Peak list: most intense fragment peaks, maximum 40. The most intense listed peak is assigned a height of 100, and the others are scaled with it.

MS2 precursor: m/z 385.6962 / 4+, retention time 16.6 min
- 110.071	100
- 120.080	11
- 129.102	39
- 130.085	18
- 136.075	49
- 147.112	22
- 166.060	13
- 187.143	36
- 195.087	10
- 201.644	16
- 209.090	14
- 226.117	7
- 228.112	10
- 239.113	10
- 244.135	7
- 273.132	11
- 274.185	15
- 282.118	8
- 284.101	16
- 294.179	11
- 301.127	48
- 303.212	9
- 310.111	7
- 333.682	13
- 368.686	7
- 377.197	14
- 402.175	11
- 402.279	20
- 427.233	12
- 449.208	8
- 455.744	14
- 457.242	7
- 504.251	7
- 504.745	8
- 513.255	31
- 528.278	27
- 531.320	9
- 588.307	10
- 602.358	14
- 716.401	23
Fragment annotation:
| m/z | ion |
|---|---|
| 110.071 | imm(H) |
| 129.102 | y1-18 |
| 130.085 | y1-17 |
| 136.075 | imm(Y) |
| 147.112 | y1 |
| 195.087 | internal GH |
| 201.644 | y3^2 |
| 239.113 | internal HT |
| 273.132 | a2 |
| 301.127 | b2 |
| 303.212 | y2 |
| 310.111 | internal N[Deamidated]GH |
| 402.175 | b3 |
| 402.279 | y3 |
| 427.233 | y7^2 |
| 455.744 | y8^2 |
| 504.251 | y9-18^2 |
| 504.745 | y9-17^2 |
| 513.255 | y9^2 |
| 531.320 | y4 |
| 602.358 | y5 |
| 716.401 | y6 |
Call: YHTIN[Deamidated]GHNAEVRK
Certainty: 99%
Mass error: -2.1 ppm | Backbone bonds with an ion: 11 of 12 | From protein: Heterogeneous nuclear ribonucleoproteins A2/B1 (HNRNPA2B1, P22626) | Position in protein: 174-186 | Precursor neutral mass: 1538.756 Da

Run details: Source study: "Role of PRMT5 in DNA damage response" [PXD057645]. The material is from Homo sapiens. Protease: trypsin. Setup: Orbitrap Exploris 240, HCD.